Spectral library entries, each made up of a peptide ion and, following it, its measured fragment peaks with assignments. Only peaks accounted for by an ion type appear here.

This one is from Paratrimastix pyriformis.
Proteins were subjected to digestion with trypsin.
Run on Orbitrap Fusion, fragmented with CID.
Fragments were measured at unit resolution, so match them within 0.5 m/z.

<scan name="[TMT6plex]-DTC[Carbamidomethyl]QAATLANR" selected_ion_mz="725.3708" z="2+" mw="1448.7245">
<moz>345.29 418.12 574.31 805.24 844.36 876.36 977.46 1105.49</moz>
<int>638 372 555 377 399 365 381 1000</int>
<assignment>"b1" "a2" "y5" "b5" "y8" "b6" "b7" "y10"</assignment>
</scan>
ID confidence: almost certain